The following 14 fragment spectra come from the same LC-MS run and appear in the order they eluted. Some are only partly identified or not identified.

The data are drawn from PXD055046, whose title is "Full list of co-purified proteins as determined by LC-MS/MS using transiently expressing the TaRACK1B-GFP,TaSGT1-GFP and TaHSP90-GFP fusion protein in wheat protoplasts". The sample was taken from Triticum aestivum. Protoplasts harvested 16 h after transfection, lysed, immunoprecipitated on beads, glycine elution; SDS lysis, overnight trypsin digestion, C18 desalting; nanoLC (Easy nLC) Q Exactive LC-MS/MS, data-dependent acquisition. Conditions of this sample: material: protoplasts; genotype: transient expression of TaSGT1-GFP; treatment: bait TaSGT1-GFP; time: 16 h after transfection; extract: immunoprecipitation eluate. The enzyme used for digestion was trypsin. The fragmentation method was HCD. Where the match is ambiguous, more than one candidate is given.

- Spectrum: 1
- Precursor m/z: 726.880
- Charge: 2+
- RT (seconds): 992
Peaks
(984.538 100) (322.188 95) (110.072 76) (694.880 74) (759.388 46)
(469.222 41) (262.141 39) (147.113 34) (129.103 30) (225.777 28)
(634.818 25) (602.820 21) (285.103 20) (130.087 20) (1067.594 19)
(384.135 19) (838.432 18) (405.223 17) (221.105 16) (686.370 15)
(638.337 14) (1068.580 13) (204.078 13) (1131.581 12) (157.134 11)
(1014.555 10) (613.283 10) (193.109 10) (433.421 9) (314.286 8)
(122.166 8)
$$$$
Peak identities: y1 +K (147.113), y2 +D (262.141), y7 (759.388), y9 +PK (984.538), y10 +M[Oxidation] (1131.581), y11^2 +H (634.818), b3 +IAH (322.188), b4 +M[Oxidation] (469.222), y1-H2O (129.103), y1-NH3 (130.087), y11-CH4SO^2 (602.820), b4-CH4SO (405.223), a2 (157.134), p-CH4SO^2 (694.880), int(HM[Oxidation]) (285.103), int(PEASLD) (613.283), imm. H (110.072)
Best candidate: IAHM[Oxidation]PKPEASLDK (98%)
Mods: oxidation on M4
Bonds covered: 6 of 12

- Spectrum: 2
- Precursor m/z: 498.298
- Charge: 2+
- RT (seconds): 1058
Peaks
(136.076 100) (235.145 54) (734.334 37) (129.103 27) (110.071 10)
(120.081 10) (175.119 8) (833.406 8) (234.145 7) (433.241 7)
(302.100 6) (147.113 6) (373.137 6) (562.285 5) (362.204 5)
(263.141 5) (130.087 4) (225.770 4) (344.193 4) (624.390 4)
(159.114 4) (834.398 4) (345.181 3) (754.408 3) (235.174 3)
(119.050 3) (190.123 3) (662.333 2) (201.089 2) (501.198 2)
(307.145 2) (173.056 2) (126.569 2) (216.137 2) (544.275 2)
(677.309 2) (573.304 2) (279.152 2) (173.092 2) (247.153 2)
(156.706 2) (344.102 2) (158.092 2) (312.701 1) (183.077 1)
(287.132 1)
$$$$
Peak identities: -
Best candidate: unidentified

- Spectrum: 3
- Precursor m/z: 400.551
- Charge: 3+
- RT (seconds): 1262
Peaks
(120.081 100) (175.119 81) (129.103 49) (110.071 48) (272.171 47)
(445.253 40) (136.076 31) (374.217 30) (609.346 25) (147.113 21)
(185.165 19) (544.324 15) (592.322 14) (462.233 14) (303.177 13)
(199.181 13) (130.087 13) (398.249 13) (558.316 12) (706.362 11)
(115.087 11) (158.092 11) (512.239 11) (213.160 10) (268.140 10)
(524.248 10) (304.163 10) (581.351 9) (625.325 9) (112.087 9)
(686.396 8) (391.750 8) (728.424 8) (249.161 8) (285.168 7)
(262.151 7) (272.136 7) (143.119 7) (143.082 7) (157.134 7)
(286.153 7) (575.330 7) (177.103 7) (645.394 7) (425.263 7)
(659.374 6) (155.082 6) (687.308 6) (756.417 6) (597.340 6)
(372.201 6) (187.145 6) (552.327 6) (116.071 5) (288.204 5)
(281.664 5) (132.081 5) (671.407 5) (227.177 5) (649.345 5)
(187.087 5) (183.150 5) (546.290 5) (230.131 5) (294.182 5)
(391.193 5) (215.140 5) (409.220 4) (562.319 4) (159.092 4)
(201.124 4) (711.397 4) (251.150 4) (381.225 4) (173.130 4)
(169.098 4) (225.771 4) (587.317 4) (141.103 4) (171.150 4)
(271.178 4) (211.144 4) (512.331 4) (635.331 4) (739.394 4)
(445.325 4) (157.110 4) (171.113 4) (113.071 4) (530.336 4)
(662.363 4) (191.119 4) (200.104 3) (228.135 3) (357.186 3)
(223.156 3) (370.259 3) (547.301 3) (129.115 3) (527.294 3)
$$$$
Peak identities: -
Best candidate: none found

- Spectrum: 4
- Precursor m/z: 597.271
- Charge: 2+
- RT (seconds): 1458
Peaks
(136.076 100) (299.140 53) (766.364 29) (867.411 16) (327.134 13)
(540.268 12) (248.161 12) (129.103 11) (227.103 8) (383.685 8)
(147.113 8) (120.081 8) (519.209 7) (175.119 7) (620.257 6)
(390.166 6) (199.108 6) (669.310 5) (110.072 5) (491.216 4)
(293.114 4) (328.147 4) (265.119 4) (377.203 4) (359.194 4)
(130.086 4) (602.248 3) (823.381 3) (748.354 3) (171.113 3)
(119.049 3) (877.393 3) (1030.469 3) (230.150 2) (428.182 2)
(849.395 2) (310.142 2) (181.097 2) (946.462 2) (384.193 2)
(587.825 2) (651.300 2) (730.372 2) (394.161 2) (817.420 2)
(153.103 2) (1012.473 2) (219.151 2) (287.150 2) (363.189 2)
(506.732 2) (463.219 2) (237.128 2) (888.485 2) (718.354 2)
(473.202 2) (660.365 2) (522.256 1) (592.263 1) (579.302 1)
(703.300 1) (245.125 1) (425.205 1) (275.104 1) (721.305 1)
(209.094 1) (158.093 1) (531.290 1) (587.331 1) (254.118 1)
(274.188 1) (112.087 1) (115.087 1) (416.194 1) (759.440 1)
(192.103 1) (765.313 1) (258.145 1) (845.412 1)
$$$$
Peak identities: -
Best candidate: unassigned

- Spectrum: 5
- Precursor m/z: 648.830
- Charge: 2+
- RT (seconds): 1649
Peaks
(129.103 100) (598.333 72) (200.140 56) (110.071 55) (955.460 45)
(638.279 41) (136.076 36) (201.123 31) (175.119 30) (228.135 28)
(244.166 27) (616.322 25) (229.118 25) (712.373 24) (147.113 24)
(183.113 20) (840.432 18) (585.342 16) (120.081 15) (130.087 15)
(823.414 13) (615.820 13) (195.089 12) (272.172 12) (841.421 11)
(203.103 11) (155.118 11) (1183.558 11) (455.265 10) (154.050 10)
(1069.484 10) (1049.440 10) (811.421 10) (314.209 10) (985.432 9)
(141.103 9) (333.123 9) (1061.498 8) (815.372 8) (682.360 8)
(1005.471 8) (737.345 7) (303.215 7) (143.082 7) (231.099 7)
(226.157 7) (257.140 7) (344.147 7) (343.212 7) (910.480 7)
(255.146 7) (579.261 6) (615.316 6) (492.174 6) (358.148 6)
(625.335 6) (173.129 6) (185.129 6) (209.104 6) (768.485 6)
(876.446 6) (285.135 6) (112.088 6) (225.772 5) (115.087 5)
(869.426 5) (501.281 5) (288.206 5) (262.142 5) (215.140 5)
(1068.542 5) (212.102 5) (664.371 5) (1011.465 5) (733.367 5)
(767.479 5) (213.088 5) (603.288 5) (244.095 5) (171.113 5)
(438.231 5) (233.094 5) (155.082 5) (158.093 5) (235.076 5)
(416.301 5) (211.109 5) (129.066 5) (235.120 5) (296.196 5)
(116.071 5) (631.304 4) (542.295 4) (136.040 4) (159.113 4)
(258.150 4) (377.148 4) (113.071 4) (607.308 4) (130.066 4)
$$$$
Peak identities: -
Best candidate: unknown

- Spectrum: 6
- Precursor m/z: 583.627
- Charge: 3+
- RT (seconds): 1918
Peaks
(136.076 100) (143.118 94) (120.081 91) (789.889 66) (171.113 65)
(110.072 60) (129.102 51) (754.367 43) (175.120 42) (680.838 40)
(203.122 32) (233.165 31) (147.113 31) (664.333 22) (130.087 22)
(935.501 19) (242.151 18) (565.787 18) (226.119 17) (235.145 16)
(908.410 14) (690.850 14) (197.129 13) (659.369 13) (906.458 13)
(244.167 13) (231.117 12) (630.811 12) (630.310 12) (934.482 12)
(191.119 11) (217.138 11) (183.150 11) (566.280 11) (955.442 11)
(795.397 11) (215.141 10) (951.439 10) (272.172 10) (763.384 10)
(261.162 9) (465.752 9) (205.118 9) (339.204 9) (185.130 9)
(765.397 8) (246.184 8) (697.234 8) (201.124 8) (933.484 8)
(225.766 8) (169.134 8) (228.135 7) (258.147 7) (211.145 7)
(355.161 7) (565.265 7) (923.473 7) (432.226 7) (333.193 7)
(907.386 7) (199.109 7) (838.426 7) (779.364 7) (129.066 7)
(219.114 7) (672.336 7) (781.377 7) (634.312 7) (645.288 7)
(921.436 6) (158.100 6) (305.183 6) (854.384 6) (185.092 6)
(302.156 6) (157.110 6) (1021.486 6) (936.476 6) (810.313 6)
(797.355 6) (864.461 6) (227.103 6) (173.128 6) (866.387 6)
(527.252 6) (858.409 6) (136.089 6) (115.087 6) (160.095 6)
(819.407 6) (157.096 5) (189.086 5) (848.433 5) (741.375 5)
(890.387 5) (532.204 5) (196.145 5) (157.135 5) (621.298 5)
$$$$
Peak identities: y1 +R (175.120), y5 (659.369), y7^2 +RD (465.752), y9^2 +AE (565.787), y10^2 +E (630.310), y11^2 +T (680.838), y12^2 +F (754.367), y13^2 +A (789.889), b2 +GL (171.113), b3 +A (242.151), y1-H2O (157.110), y10-H2O^2 (621.298), y13-NH3^2 (781.377), b7-H2O (672.336), b14-NH3^2 (779.364), a2 (143.118), int(LA-CO) (157.135), int(LA) (185.130), int(AF-CO) (191.119), int(AF) (219.114), imm. H (110.072), imm. F (120.081), imm. Y (136.076), y10^2+i (630.811)
Best candidate: GLAFTEAERDAHYIR (90%)
Mods: none
Bonds covered: 8 of 14
Source protein: Malic enzyme (A0A3B5XX22)

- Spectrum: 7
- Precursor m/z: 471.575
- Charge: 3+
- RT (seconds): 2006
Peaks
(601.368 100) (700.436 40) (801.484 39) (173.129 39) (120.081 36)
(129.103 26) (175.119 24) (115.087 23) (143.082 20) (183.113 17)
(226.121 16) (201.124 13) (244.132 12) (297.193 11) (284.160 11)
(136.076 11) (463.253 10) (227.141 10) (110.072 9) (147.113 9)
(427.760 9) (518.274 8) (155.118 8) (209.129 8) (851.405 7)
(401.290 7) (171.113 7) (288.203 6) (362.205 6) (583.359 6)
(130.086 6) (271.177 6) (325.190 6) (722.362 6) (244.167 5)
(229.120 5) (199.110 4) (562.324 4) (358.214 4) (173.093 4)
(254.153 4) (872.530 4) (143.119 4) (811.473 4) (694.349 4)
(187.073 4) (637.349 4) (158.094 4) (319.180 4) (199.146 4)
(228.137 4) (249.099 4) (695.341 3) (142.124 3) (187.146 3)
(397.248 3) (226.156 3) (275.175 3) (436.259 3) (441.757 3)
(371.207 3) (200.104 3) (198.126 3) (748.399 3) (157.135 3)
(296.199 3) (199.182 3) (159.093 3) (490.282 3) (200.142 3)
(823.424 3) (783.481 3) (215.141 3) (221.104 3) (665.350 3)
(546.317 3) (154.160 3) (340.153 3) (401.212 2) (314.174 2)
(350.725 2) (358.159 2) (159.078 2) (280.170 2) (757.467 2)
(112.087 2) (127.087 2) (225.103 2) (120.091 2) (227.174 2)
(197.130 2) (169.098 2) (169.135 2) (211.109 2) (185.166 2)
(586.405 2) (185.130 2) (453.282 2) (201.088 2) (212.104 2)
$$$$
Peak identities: y1 +K (147.113), y3 +GA (275.175), y4 +S (362.205), y5 +T (463.253), y6 +V (562.324), b3 +VRD (371.207), b4 +F (518.274), b5 +F (665.350), b6 +G (722.362), b7 +E (851.405), y1-H2O (129.103), y1-NH3 (130.086), y2-H2O (200.142), y2-NH3 (201.124), y4-NH3^2 (173.093), b2-NH3^2 (120.081), a4 (490.282), a5 (637.349), imm. R-NH3 (112.087)
Best candidate: VRDFFGEVTSGAK (98%)
Mods: none
Bonds covered: 9 of 12

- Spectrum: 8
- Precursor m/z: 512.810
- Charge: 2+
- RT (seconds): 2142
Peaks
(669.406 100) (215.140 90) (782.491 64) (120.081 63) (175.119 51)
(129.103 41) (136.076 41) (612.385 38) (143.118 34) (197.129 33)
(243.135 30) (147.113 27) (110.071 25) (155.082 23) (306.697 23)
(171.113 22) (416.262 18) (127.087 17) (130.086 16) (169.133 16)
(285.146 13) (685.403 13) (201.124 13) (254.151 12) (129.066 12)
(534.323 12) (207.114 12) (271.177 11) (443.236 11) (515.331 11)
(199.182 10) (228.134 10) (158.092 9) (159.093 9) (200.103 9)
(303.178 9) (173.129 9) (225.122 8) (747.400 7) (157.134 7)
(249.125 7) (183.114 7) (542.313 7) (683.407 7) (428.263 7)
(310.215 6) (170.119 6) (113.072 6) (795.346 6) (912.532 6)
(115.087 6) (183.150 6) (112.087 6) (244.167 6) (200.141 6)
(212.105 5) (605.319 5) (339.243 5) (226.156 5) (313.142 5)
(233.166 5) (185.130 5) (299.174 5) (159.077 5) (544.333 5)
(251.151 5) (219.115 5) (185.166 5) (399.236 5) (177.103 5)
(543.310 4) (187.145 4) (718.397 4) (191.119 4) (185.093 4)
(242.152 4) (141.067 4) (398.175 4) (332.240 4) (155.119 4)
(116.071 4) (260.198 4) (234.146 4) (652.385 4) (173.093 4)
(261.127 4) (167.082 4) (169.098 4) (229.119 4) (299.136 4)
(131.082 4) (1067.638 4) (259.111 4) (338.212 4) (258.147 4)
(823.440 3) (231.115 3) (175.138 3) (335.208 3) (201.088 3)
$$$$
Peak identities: y1 +R (175.119), y2 +Q (303.178), y3 +I (416.262), y4 +V (515.331), y5 +P (612.385), y5^2 (306.697), y6 +G (669.406), y6^2 (335.208), y7 +I (782.491), b2 +EI (243.135), y1-NH3 (158.092), y3-NH3 (399.236), y6-NH3 (652.385), b2-H2O (225.122), b3-H2O (338.212), a2 (215.140), int(GPV) (254.151), int(PVI) (310.215), imm. R-NH3 (112.087)
Best candidate: EIIGPVIQR (98%)
Mods: none
Bonds covered: 7 of 8

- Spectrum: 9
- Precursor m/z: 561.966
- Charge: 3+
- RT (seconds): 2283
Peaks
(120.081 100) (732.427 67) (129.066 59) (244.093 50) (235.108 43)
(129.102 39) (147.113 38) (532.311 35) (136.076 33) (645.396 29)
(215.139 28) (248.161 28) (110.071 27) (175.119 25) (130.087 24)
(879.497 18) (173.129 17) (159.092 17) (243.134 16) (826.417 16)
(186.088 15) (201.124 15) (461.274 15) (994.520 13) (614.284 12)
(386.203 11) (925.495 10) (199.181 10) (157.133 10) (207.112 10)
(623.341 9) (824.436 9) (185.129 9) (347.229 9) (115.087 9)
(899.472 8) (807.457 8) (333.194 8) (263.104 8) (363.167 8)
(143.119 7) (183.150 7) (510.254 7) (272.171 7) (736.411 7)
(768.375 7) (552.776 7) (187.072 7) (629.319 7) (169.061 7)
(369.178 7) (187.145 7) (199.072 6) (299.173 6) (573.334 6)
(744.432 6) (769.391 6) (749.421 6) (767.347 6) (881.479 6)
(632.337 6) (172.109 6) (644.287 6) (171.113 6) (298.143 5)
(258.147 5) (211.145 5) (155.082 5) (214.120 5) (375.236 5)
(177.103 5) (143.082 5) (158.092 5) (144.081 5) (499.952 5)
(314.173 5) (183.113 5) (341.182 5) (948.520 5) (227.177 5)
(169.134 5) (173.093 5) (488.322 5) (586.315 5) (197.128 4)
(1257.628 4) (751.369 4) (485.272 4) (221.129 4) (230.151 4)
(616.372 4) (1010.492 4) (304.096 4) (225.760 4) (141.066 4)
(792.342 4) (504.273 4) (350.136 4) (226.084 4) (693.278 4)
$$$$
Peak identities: y1 +R (175.119), y4 +LSE (504.273), y5 +Q (632.337), y6 +H (769.391), y7 +G (826.417), y8 +V (925.495), y11 +GFQ (1257.628), y11^2 (629.319), b2 +IE (243.134), b3 +A (314.173), y1-NH3 (158.092), a2 (215.139), imm. H (110.071), imm. F (120.081)
Best candidate: IEAIGFQVGHQLSER (95%)
Mods: none
Bonds covered: 9 of 14
Apparently also in the isolation window: GADFSLANVTK (2+, m/z 561.79): b2 (129.066), y1 (147.113), b3 (244.093), y2 (248.161), y3 (347.229), y4 (461.274), y5 (532.311), y6 (645.396), y7 (732.427), y8 (879.497), y9 (994.520)

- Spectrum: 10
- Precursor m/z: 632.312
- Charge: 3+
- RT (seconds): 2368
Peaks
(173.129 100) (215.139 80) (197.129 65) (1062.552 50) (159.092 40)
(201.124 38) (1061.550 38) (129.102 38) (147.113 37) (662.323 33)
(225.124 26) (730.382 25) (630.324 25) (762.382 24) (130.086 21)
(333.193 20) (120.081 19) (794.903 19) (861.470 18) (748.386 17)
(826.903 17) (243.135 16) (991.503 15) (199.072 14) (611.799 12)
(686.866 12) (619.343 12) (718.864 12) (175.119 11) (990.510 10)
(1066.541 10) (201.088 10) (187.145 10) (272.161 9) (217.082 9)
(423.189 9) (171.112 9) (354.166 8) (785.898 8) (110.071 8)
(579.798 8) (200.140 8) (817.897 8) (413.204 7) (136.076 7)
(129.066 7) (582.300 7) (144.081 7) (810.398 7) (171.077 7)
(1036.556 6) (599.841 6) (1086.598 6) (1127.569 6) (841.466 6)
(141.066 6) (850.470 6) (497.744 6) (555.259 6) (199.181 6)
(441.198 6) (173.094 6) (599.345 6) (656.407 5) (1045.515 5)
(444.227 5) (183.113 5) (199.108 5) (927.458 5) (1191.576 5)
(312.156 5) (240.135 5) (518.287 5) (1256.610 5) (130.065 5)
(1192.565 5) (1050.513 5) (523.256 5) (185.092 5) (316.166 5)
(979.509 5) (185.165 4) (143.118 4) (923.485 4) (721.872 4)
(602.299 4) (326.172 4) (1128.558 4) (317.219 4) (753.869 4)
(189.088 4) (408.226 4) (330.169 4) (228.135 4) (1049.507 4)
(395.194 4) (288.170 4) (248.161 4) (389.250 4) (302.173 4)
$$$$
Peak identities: y1 +K (147.113), y2 +W (333.193), y7^2 (497.744), y8^2 +D (555.259), y9^2 +L (611.799), y10^2 +T (662.323), y11^2 +L (718.864), y12^2 +S (762.382), y13^2 +E (826.903), b2 +EL (243.135), y1-H2O (129.102), y1-NH3 (130.086), y2-NH3 (316.166), y3-NH3 (444.227), y8-CH4SO (1045.515), y8-CH4SO^2 (523.256), y9-CH4SO^2 (579.798), y10-CH4SO^2 (630.324), y11-CH4SO^2 (686.866), y12-CH4SO^2 (730.382), y12-NH3^2 (753.869), y13-CH4SO^2 (794.903), y13-H2O^2 (817.897), b2-H2O (225.124), b3-H2O (354.166), b4-H2O (441.198), a2 (215.139), int(SLT) (302.173), int(LES-H2O) (312.156), int(LES) (330.169), imm. W (159.092)
Best candidate: ELESLTLDRETM[Oxidation]QWK (99%)
Mods: oxidation on M12
Bonds covered: 9 of 14

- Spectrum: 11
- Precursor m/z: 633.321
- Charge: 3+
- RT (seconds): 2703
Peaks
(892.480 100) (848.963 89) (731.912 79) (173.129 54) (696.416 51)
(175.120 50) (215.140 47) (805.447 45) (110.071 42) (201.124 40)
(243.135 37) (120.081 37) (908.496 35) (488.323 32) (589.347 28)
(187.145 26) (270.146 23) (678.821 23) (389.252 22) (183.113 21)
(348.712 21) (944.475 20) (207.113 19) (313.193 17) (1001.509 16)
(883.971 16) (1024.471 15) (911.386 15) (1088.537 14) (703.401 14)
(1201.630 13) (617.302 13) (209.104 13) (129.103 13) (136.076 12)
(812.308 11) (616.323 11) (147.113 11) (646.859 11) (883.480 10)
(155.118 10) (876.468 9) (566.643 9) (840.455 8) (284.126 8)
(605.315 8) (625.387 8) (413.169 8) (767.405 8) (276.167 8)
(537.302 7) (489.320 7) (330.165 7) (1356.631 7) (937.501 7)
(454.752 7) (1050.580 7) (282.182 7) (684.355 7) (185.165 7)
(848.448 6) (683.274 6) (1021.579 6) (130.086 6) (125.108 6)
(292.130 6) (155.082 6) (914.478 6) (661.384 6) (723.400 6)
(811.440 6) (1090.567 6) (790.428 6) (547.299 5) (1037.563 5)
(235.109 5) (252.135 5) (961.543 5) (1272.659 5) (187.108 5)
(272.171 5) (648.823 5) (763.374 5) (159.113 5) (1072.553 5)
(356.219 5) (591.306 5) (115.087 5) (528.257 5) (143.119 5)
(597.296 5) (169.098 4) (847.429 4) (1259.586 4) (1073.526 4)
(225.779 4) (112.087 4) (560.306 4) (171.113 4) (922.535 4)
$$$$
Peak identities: -
Best candidate: no reliable match

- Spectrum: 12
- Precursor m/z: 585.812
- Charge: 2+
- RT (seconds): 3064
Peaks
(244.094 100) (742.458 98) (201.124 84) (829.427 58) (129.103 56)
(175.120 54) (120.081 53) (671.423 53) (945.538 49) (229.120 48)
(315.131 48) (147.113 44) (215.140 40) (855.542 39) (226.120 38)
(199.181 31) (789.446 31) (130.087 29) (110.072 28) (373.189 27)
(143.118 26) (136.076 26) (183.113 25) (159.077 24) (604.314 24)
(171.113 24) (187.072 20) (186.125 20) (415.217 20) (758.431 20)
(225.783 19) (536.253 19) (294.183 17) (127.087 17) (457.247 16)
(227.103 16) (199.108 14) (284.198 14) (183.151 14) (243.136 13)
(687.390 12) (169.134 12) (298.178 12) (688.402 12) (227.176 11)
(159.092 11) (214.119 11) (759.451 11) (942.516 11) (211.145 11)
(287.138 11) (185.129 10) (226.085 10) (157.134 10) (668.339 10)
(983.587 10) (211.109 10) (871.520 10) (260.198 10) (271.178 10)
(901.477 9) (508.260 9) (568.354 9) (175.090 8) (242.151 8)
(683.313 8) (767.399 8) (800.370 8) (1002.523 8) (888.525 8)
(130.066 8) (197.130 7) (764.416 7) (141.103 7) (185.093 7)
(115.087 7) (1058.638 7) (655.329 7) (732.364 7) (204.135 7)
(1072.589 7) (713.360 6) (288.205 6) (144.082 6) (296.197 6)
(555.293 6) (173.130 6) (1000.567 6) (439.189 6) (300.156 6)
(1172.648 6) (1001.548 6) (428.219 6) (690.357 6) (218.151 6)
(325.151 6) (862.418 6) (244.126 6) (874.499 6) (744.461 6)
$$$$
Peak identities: y1 +K (147.113), y2 +F (294.183), y3 +Y (457.247), y4 +F (604.314), y5 +Q (732.364), y6 +P (829.427), y6^2 (415.217), y7 +I (942.516), b2 +EV (229.120), y1-H2O (129.103), y1-NH3 (130.087), b2-H2O (211.109), a2 (201.124), int(PQF) (373.189), int(PQFY) (536.253), imm. F (120.081), imm. Y (136.076)
Best candidate: EVIPQFYFK (99%)
Mods: none
Bonds covered: 7 of 8
Apparently also in the isolation window: LLGVTSLDVVR (2+, m/z 586.35): y1 (175.120), b2 (227.176), b3 (284.198), y6 (688.402), y7 (789.446), y9 (945.538)

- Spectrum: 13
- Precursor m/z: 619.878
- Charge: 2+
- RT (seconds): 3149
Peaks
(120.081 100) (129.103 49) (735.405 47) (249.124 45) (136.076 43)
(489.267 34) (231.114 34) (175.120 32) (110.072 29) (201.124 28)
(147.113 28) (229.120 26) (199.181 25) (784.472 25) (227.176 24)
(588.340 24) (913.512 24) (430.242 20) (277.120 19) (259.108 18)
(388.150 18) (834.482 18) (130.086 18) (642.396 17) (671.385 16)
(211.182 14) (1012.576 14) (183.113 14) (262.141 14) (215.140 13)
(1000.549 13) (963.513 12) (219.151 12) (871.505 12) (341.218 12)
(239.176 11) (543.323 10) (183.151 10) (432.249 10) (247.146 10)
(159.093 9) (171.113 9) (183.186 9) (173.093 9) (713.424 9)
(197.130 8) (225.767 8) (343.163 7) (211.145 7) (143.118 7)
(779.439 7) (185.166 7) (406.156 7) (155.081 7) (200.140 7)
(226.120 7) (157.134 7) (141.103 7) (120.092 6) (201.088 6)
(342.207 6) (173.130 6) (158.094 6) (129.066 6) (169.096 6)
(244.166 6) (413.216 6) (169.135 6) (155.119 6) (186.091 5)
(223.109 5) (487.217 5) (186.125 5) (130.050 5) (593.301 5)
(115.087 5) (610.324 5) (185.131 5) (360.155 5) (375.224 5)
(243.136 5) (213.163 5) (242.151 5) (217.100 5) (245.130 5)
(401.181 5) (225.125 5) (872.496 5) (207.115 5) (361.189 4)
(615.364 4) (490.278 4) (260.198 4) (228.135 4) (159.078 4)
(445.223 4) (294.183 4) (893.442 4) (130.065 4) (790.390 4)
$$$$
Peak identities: y1 +R (175.120), y4 +PSA (430.242), y5 +I (543.323), y6 +Q (671.385), y7 +I (784.472), y8 +E (913.512), y9 +V (1012.576), b2 +LL (227.176), y1-NH3 (158.094), y4-NH3 (413.216), a2 (199.181)
Best candidate: LLVEIQIPSAR (98%)
Mods: none
Bonds covered: 7 of 10

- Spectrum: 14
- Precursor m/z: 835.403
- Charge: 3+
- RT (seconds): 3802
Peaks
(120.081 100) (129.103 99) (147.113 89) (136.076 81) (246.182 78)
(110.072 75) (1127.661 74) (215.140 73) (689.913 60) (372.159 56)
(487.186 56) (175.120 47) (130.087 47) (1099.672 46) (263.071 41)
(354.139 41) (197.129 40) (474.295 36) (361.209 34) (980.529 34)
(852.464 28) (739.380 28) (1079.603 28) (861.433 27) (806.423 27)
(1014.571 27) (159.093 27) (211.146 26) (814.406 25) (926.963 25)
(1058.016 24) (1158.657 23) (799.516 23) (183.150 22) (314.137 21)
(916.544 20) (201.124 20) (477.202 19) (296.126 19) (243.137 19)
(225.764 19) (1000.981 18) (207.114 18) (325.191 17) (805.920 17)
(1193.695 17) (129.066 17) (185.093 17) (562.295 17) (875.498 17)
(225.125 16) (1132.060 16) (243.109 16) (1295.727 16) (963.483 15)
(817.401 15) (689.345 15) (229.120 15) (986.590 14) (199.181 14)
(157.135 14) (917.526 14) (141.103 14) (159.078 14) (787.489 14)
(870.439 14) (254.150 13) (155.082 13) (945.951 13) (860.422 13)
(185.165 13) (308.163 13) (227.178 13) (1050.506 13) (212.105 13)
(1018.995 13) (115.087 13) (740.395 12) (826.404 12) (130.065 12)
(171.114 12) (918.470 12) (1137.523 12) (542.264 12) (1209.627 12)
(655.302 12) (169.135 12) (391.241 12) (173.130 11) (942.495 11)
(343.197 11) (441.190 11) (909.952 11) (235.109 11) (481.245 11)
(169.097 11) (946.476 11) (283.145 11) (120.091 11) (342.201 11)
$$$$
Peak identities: -
Best candidate: unassigned